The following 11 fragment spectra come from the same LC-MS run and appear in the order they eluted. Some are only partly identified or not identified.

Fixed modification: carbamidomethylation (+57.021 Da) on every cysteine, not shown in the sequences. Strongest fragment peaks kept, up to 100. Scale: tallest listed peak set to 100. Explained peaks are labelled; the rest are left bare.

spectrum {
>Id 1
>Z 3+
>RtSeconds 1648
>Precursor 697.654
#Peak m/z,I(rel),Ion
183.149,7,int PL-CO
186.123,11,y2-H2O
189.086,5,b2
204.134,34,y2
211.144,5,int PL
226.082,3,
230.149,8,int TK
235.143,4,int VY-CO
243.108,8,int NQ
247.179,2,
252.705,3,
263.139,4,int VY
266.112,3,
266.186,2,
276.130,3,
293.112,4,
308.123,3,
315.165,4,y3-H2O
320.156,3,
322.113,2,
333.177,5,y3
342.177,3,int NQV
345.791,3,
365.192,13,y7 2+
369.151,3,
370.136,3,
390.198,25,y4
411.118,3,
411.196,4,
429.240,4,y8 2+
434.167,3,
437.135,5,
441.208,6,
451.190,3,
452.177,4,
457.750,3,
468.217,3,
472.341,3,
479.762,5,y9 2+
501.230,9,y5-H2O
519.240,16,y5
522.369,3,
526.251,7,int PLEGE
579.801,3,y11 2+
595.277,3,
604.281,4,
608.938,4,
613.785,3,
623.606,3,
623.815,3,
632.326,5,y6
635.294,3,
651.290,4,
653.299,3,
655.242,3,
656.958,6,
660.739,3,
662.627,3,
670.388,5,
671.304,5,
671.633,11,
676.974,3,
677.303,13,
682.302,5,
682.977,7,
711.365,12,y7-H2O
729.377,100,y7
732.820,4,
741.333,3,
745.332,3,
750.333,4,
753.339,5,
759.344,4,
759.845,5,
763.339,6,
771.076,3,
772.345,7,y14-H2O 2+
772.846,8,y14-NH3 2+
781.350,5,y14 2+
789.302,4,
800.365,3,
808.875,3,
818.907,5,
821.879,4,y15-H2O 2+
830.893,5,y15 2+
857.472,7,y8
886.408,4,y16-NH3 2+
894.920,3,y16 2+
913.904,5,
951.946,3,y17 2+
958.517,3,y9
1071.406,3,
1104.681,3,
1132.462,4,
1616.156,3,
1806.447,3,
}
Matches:
1. TSNQVYESAETKPLEGEGK plus an aluminium ion in place of three protons (+23.958 Da), site not determined | 90%
Source protein: ATP synthase subunit gamma (CTHT_0057740, G0SCM3)

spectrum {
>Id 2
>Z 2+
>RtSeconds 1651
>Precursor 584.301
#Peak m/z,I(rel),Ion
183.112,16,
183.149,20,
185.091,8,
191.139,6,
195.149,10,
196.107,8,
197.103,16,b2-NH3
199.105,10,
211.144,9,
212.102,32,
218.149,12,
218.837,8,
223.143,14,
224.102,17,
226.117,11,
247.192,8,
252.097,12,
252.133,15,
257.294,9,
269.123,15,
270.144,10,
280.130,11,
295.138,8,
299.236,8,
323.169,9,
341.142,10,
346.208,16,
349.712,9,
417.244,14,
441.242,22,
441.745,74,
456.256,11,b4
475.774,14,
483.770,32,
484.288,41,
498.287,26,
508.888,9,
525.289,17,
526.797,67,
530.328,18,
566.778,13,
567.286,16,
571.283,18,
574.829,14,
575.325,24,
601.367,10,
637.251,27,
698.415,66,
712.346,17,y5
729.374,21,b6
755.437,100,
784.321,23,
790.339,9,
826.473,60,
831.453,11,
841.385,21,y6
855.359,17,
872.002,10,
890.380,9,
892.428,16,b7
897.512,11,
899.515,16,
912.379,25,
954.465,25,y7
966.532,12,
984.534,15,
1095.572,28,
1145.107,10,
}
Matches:
1. GRLECLYTR | 85%
Theoretical neutral mass: 1166.5866 Da | Matched intensity: 9% | Source protein: Extracellular membrane protein CFEM domain-containing protein (CTHT_0031250, G0S4J7)

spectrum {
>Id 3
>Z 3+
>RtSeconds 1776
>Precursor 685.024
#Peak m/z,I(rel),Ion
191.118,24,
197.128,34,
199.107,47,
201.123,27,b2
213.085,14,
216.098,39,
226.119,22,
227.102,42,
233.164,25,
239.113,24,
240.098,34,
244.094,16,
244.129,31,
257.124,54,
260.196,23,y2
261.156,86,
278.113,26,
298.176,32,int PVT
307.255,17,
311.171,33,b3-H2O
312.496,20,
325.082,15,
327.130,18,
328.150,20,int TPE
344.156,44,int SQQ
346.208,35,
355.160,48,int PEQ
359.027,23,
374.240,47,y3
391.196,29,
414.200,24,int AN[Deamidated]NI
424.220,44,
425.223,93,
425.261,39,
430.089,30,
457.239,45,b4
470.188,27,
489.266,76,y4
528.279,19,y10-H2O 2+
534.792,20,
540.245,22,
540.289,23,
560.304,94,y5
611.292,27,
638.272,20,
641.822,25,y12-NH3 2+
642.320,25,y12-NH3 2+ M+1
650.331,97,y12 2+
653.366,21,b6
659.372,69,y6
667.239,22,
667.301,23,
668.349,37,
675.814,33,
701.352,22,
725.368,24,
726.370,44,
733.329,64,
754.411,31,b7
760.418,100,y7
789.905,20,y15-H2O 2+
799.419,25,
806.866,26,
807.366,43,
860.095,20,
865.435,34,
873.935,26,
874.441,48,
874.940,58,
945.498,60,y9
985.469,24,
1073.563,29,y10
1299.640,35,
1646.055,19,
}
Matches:
1. ISQQPVTPEQGQTVAN[Deamidated]NIK | 85%
2. ISQQPVTPEQGQTVANN[Deamidated]IK | 15%
Positional isomers that this scan does not fully resolve.
Theoretical neutral mass: 2052.0487 Da | Matched intensity: 38% | Source protein: GTP-binding protein rho1-like protein (CTHT_0013650, G0S1H8)

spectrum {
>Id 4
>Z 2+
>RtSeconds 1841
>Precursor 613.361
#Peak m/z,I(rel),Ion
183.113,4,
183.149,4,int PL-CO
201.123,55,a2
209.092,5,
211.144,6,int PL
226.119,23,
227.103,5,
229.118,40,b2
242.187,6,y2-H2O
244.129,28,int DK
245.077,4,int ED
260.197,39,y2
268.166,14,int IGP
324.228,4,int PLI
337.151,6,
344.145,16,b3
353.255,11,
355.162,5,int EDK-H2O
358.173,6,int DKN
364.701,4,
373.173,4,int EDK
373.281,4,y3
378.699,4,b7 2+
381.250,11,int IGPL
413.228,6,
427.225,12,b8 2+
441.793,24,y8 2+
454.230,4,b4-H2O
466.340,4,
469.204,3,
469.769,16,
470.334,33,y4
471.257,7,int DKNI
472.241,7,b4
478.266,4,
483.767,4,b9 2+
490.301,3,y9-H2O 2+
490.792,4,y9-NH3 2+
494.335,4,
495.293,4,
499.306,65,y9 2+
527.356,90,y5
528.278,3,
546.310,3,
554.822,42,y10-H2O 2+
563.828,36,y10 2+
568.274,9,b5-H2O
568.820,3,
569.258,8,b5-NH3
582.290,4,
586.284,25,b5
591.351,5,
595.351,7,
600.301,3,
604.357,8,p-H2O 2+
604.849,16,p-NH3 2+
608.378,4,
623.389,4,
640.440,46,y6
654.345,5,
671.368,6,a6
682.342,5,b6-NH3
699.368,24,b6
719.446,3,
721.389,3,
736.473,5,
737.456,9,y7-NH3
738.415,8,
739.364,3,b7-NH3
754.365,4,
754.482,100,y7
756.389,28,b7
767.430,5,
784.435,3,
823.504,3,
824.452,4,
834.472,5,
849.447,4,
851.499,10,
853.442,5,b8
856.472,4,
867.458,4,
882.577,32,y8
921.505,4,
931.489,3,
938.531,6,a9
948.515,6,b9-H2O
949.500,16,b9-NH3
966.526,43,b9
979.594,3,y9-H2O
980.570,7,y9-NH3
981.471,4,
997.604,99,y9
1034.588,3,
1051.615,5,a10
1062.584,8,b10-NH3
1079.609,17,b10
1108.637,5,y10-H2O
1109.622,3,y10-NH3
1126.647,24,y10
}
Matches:
1. VEDKNIGPLIK | 99%
Theoretical neutral mass: 1224.7078 Da | Matched intensity: 84% | Source protein: NADH-ubiquinone oxidoreductase 78 kDa subunit, mitochondrial (CTHT_0005960, G0RYA1)

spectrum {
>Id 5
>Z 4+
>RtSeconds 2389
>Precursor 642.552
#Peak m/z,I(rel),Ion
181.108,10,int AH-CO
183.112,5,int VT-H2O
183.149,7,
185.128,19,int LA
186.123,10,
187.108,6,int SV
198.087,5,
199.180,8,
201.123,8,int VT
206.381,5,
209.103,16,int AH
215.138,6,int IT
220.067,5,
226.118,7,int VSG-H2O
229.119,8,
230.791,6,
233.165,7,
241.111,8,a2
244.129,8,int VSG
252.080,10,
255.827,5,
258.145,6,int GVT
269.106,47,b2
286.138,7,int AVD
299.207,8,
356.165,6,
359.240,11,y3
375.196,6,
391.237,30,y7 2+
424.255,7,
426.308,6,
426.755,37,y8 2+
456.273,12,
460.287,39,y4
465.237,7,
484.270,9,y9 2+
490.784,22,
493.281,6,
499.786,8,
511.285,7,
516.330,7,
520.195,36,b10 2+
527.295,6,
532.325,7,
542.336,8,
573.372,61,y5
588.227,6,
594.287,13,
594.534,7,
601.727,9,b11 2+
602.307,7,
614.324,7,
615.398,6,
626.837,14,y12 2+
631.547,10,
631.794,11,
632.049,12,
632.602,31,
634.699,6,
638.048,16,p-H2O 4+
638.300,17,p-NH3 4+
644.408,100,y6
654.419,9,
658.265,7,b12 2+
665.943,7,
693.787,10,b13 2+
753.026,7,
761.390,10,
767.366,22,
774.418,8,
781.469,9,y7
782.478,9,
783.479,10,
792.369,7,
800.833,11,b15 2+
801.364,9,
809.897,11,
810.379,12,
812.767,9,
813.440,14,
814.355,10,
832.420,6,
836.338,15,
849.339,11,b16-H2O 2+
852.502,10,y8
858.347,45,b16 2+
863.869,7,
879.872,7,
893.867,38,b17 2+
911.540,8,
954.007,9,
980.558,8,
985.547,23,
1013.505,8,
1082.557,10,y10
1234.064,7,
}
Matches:
1. MHSSVSGVTDYLAVDDAHAITLAR plus a calcium ion in place of two protons (+37.947 Da), site not determined | 90%
Source protein: methylcrotonoyl-CoA carboxylase (CTHT_0013320, G0S1E6)

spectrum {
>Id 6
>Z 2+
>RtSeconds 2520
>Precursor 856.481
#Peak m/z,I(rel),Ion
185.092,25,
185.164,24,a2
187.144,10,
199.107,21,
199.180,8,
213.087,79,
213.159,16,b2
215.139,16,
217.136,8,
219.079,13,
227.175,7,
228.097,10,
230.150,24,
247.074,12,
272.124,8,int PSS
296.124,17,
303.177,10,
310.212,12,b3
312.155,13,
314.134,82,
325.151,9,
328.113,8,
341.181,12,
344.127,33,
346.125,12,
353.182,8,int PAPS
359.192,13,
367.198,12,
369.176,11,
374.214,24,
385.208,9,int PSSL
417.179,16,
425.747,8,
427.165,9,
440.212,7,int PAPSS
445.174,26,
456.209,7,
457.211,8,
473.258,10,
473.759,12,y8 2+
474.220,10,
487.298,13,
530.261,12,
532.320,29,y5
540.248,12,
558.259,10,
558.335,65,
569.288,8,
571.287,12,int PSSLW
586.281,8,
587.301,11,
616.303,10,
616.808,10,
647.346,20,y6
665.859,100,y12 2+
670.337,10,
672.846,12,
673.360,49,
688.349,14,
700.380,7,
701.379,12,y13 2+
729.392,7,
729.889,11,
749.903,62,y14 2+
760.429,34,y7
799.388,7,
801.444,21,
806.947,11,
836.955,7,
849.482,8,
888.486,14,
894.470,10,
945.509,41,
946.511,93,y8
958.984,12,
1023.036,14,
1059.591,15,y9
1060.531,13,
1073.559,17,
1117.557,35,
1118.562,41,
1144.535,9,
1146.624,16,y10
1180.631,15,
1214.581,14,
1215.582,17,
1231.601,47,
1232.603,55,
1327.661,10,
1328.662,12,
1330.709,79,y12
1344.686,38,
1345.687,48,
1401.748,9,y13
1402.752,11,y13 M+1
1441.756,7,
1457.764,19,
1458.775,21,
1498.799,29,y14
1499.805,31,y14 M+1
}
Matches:
1. VLPAPSSLWIDATGKR as its M+1 isotope | 99%
Theoretical neutral mass: 1709.9465 Da | Matched intensity: 31% | Source protein: FAD-dependent oxidoreductase 2 FAD-binding domain-containing protein (CTHT_0020680, G0S3E1)

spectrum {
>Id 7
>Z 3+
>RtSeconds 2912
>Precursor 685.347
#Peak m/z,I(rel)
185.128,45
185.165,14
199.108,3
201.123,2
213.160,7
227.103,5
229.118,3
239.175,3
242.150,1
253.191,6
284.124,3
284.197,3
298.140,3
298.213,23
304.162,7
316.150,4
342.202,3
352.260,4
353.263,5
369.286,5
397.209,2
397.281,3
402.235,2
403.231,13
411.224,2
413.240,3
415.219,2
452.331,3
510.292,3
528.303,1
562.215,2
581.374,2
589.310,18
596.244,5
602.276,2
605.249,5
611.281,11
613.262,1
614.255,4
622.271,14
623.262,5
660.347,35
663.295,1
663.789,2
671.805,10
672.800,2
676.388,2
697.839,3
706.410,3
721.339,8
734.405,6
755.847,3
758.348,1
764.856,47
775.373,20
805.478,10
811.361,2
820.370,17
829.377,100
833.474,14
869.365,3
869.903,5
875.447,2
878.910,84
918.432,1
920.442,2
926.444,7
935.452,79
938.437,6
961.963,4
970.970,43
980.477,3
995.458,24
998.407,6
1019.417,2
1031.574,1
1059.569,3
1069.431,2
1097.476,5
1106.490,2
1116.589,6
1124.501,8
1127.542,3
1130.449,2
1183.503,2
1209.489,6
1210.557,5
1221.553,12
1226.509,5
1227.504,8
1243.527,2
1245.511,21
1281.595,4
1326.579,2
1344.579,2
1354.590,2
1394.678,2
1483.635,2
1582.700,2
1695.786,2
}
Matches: no peptide assigned

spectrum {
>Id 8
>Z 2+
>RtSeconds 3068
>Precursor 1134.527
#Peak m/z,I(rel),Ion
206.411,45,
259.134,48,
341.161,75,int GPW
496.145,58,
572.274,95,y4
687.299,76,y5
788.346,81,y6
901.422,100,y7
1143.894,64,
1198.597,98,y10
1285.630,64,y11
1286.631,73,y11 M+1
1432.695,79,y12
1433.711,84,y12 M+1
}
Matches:
1. SGYSGPWTFSPTVLTN[Deamidated]DYFK | 90%
Theoretical neutral mass: 2267.0423 Da | Matched intensity: 79% | Source protein: Peroxidase (CTHT_0054130, G0SBM7)

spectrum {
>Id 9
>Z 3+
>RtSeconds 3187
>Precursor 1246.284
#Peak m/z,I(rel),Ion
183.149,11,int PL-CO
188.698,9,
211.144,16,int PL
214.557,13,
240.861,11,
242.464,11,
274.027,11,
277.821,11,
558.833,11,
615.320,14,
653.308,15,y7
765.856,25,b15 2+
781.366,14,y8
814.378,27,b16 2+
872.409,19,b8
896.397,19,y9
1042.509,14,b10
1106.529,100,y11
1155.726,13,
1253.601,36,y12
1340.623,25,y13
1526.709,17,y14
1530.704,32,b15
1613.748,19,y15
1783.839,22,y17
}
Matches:
1. RVVGDESELGSSAENPLLVGLSWSFPIDQTSSSSGK as its M+1 isotope | 90%
Theoretical neutral mass: 3734.8275 Da | Matched intensity: 80% | Source protein: Phosphotransferase (CTHT_0041180, G0SA67)

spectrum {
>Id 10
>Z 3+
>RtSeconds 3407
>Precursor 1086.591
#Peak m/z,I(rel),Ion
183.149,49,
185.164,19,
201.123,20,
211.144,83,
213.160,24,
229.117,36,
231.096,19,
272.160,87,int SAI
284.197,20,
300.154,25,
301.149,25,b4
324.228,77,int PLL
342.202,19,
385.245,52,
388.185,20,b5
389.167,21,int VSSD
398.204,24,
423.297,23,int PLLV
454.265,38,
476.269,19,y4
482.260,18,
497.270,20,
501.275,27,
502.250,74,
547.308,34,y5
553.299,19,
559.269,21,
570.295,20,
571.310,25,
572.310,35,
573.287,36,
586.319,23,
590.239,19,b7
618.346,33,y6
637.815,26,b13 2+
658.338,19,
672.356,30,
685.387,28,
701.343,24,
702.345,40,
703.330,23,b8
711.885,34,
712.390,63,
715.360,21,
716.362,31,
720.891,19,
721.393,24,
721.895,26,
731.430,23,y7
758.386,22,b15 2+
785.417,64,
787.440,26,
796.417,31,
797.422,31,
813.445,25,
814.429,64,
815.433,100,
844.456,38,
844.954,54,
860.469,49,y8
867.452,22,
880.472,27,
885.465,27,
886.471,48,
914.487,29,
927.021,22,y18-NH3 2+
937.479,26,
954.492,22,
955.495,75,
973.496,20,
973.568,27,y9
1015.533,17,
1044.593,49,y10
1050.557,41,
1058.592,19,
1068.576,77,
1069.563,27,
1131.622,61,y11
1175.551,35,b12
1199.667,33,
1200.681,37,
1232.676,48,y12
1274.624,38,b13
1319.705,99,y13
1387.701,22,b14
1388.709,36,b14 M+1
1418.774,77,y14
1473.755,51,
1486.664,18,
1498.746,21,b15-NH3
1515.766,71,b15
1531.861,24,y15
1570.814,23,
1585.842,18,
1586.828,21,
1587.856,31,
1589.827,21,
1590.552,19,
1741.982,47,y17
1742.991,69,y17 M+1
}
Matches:
1. SGGVSSDITKENVLQPLLVSTSAIELAAETVK as its M+1 isotope | 99%
Theoretical neutral mass: 3255.7450 Da | Matched intensity: 35% | Source protein: T-complex protein 1 subunit delta (CTHT_0054460, G0SBR0)

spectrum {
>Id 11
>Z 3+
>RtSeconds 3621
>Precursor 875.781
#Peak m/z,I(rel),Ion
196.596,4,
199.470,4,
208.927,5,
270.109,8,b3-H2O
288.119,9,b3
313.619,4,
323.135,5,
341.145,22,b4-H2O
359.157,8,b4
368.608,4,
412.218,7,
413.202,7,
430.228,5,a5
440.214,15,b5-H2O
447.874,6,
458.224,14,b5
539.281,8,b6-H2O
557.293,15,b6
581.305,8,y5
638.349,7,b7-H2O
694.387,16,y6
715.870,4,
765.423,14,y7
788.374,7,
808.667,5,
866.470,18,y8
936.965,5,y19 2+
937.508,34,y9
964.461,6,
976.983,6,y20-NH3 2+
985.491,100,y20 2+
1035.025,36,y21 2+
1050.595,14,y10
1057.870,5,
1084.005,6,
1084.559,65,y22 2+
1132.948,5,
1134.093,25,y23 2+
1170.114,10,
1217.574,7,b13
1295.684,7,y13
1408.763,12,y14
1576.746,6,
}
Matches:
1. EGTAVVVPGNVGDIGGMIATALSVYGR, carrying a sodium ion in place of a proton (+21.982 Da) at an undetermined site | 90%
Source protein: Prohibitin-like protein (CTHT_0041710, G0SAB8)

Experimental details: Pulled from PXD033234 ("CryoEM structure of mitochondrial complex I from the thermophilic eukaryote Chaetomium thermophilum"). The material is from Thermochaetoides thermophila. Recorded for this sample: material: purified mitochondrial complex I. The digest was prepared with trypsin. Run on Orbitrap Fusion Lumos, fragmented with HCD.